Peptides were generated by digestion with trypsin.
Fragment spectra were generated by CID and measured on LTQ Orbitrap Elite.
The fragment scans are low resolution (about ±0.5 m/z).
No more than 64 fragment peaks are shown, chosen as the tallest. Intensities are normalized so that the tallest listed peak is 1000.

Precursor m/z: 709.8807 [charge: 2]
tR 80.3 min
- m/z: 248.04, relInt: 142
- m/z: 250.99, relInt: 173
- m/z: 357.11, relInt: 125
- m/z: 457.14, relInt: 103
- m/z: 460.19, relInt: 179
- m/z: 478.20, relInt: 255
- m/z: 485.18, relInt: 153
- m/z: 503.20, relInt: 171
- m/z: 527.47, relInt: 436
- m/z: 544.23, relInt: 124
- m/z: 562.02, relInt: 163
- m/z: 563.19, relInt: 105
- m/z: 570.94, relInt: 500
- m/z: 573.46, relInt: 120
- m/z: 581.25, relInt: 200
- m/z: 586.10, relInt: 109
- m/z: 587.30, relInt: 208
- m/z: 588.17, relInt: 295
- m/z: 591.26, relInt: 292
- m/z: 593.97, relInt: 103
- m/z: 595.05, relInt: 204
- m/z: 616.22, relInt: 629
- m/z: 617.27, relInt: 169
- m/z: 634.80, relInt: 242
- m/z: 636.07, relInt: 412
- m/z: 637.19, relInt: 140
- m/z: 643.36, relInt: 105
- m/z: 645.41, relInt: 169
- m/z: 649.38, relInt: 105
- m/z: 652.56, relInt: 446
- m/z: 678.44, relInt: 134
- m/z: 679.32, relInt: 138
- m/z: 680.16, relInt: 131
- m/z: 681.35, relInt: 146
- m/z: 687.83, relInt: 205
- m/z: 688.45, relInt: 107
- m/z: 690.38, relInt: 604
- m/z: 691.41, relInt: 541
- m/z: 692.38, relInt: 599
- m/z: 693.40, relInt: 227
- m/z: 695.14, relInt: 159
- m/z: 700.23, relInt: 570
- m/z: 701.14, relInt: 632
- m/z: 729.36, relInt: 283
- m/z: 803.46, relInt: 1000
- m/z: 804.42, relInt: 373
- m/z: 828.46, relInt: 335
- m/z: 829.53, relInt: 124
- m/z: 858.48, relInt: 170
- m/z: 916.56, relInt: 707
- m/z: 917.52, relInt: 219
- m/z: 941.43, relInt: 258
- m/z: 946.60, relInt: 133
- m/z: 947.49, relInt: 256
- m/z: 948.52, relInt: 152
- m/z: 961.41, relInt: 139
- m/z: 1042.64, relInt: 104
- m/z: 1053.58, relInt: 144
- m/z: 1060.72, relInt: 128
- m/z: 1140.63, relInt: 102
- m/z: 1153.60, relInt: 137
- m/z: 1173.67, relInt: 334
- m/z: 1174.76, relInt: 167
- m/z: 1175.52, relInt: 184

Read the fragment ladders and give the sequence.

The precursor sits at m/z 709.8807 with charge 2+, so the neutral mass is 1417.747 Da.

y ladder (C-terminus first), start = water + proton (19.018):
y2 248.04: +229.02 = a gap that may be D + N, or K/Q + T (this step gives no order)
y4 478.20: +230.16 = a gap that may be D + D, or E + T, or M + V (this step gives no order)
y5 591.26: +113.06 = L/I
y6 690.38: +99.12 = V
y7 803.46: +113.08 = L/I
y8 916.56: +113.10 = L/I
y9 1053.58: +137.02 = H
y10 1140.63: +87.05 = S
Mass difference, last y ion to MH+: 278.12 = a gap that may be D + Y, or F + M, or M + M(+15.99) (this step gives no order)

b ladder as read from the N-terminus, with a proton (1.007) as the base:
b(n) 503.20: +502.19 = a stretch that the mass alone does not identify
b(n) 616.22: +113.02 = L/I
b(n) 729.36: +113.14 = L/I
b(n) 828.46: +99.10 = V
b(n) 941.43: +112.97 = L/I
b(n) 1042.64: +101.21 = T
The gap from the last b ion to the whole peptide (MH+, less water) is 358.10, which corresponds to a stretch that the mass alone does not identify

Given the precursor mass, the b ion at 1042.64 and the y ion at 248.04 break bonds that are 129.08 apart: E

So far the sequence reads {278.12}SHLLVLTE{229.02}, with masses in place of the unread parts. L is written for L/I.

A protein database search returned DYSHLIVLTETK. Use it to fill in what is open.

278.12 Da is DY, whose residues add up to 278.090.
229.02 Da is TK, whose residues add up to 229.143.
Its calculated mass is 1417.745 Da, and the precursor gives 1417.747.

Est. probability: 99%
Fragment matches:
248.04,y2
250.99,a2
460.19,y4-H2O
478.20,y4
485.18,b4-H2O
503.20,b4
527.47,y9^2+
570.94,y10^2+
588.17,a5
591.26,y5
616.22,b5
617.27,b5 isotope
652.56,y11^2+
690.38,y6
701.14,p-H2O^2+
729.36,b6
803.46,y7
804.42,y7 isotope
828.46,b7
829.53,b7 isotope
916.56,y8
917.52,y8 isotope
941.43,b8
1042.64,b9
1053.58,y9
1140.63,y10
1153.60,b10-H2O